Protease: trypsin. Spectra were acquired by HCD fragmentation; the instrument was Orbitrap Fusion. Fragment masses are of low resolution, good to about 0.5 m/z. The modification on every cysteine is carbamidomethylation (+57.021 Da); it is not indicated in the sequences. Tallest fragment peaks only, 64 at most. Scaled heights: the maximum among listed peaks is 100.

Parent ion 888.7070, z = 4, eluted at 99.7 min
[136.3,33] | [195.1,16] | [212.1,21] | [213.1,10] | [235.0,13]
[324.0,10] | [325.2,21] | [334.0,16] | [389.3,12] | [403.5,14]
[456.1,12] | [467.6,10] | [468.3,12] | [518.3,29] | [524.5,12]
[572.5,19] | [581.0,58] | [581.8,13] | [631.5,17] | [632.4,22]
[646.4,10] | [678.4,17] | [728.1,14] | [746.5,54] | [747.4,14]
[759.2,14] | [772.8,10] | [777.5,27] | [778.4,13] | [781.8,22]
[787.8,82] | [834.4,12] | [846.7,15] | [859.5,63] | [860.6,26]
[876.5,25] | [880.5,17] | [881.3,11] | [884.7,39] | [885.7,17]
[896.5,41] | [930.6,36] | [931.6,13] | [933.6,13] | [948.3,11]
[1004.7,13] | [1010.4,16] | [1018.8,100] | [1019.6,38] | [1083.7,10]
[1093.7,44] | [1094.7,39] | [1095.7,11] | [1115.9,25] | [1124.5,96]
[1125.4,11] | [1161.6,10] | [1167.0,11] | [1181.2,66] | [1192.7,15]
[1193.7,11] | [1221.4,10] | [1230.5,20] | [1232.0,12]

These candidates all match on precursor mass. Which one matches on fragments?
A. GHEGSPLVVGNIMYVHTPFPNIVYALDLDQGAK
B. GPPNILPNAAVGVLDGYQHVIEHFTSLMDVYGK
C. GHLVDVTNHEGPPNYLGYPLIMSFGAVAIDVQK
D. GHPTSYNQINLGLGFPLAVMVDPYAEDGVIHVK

GHEGSPLVVGNIMYVHTPFPNIVYALDLDQGAK, choice A. Per candidate, the matched b and y ions number 29 for A, 4 for B, 10 for C and 5 for D.

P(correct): 0.99
Peaks accounted for: 403.5 (y4), 518.3 (y5), 631.5 (y6), 746.5 (y7), 859.5 (y8), 930.6 (y9), 1093.7 (y10), 1192.7 (y11), 759.2 (y14++), 195.1 (b2), 324.0 (b3), 468.3 (b5), 678.4 (b7), 777.5 (b8), 389.3 (b8++), 876.5 (b9), 933.6 (b10), 467.6 (b10++), 524.5 (b11++), 581.0 (b12++), 646.4 (b13++), 728.1 (b14++), 896.5 (b17++), 1018.8 (b19++), 1124.5 (b21++), 787.8 (b22+++), 1230.5 (b23++), 1221.4 (b23-H2O++), 136.3 (imm. Y), 747.4 (y7 M+1), 778.4 (b8 M+1), 860.6 (y8 M+1), 1193.7 (y11 M+1)